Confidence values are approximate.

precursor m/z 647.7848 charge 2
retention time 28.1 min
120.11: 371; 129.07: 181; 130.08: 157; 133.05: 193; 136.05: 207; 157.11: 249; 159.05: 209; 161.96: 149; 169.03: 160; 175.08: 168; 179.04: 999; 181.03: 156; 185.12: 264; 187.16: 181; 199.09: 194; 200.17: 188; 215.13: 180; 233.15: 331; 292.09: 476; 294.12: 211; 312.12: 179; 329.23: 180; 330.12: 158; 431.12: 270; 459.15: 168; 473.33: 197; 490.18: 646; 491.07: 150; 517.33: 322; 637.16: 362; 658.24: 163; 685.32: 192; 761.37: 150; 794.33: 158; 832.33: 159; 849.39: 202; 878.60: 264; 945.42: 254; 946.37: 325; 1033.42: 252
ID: VDDEAQFPTLC[+57.0215]
Certainty: 99%
Modifications: carbamidomethylation on C11; Monoisotopic mass: 1293.5547 Da; Error: +0.3 ppm; Bond coverage: 6 of 10; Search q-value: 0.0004; Measured neutral mass: 1293.555 Da; Order not fixed by the main ion series: V1-D2, D3-E4, A5-Q6, P8-T9
Matched peaks: 120.11 [imm F] | 179.04 [y1] | 187.16 [a2] | 215.13 [b2] | 292.09 [y2] | 312.12 [b3-H2O] | 431.12 [a4] | 459.15 [b4] | 490.18 [y4] | 491.07 [y4 isotope] | 637.16 [y5] | 658.24 [b6]

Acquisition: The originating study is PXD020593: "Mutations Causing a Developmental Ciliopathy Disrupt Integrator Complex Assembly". The study's record names Drosophila melanogaster and Homo sapiens. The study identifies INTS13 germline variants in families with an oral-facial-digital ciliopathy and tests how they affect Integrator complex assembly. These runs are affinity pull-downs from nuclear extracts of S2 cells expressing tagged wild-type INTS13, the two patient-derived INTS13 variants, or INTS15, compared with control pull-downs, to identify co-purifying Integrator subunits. Experimental condition: strain: S2. The protein sample was treated with trypsin for digestion. What were the spectra measured on? Orbitrap Fusion. Fragment masses are of low resolution, good to about 0.5 m/z.